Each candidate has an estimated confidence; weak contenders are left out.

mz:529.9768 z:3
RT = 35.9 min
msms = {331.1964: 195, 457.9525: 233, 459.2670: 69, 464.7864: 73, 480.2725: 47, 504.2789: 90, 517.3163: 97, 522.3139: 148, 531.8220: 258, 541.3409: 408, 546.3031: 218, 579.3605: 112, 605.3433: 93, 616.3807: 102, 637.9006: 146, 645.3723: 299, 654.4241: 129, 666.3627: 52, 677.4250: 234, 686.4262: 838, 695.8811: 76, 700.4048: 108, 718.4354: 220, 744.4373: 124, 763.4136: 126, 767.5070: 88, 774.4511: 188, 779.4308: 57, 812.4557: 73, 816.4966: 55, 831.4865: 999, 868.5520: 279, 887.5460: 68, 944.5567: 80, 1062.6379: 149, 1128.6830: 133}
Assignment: SEPVIH[Carbamidomethyl]TLLPLSPK (prob. 90%)
Monoisotopic mass: 1586.9032 Da
Precursor error: +3.4 ppm
Share of listed intensity explained: 47%
Bonds covered: 8 of 13
Measured neutral mass: 1586.909 Da
Order taken from the database: S1-E2, V4-I5, P10-L11, S12-K14
Explained peaks: 331.1964 -> y3 +SPK, 541.3409 -> y5 +PL, 654.4241 -> y6 +L, 767.5070 -> y7 +L, 868.5520 -> y8 +T, 1062.6379 -> y9 +H[Carbamidomethyl], 531.8220 -> y9^2+, 637.9006 -> y11^2+ +VI, 686.4262 -> y12^2+ +P, 457.9525 -> y12^3+, 579.3605 -> y10-H2O^2+, 677.4250 -> y12-H2O^2+, 605.3433 -> internal PVIH[Carbamidomethyl]T

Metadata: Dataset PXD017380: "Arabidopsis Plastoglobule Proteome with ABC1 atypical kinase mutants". The specimen is from Arabidopsis thaliana. The enzyme used for digestion was trypsin. Run on Q Exactive.